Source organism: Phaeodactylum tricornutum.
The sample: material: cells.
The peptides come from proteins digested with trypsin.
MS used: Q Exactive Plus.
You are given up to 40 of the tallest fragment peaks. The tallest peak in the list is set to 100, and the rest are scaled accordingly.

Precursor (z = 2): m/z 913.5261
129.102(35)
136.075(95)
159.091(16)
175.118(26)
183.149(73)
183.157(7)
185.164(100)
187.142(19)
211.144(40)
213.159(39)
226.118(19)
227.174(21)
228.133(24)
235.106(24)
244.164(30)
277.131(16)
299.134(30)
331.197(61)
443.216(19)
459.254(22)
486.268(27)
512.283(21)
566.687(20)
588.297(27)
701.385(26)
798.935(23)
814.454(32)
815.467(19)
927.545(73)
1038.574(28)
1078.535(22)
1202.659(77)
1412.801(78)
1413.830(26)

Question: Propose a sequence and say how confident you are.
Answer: LVSNPLFQLLLEQSPK
Reliability: 0.99

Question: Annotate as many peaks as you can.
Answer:
y2: 244.16
y3: 331.20
y4: 459.25
y5: 588.30
y6: 701.39
y7: 814.45
y8: 927.55
y10: 1202.66
y12: 1412.80
b2: 213.16
y1-H2O: 129.10
y9-NH3: 1038.57
y14-NH3++: 798.94
a2: 185.16
int. PL-CO: 183.15
int. PL: 211.14
int. LL: 227.17
int. SNP: 299.13
int. PLFQ: 486.27

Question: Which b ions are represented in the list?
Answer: b2.